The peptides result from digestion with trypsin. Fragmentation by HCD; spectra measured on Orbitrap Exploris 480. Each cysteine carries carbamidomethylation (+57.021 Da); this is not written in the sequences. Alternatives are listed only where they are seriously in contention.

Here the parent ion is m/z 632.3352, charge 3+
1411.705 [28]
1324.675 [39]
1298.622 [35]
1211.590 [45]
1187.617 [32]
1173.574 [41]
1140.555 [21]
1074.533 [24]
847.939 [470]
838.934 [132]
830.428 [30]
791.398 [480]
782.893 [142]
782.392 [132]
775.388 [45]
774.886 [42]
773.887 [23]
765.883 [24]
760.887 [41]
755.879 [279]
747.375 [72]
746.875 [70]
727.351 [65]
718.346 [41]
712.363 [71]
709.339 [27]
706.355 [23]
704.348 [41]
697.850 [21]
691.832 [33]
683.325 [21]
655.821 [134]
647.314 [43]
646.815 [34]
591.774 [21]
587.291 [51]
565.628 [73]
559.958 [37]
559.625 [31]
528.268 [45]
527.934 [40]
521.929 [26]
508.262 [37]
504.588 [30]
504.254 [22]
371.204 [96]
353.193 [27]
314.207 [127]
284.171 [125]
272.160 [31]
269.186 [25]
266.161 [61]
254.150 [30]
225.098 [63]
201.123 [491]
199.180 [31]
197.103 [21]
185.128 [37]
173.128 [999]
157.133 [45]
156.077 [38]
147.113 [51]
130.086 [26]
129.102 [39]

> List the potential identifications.
#1 SLLASLHTSRSAYHSHK [99%]

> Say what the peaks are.
147.113 -> y1; 284.171 -> y2; 371.204 -> y3; 508.262 -> y4; 1173.574 -> y10; 587.291 -> y10^2+; 655.821 -> y11^2+; 712.363 -> y12^2+; 755.879 -> y13^2+; 791.398 -> y14^2+; 527.934 -> y14^3+; 847.939 -> y15^2+; 565.628 -> y15^3+; 201.123 -> b2; 314.207 -> b3; 129.102 -> y1-18; 130.086 -> y1-17; 266.161 -> y2-18; 353.193 -> y3-18; 646.815 -> y11-18^2+; 746.875 -> y13-18^2+; 782.392 -> y14-18^2+; 838.934 -> y15-18^2+; 173.128 -> a2; 157.133 -> internal-LA-28; 185.128 -> internal-LA; 197.103 -> internal-HS-28; 225.098 -> internal-HS; 254.150 -> internal-LAS-18; 272.160 -> internal-LAS; 528.268 -> y14^3+ 13C; 647.314 -> y11-18^2+ 13C; 747.375 -> y13-18^2+ 13C; 782.893 -> y14-18^2+ 13C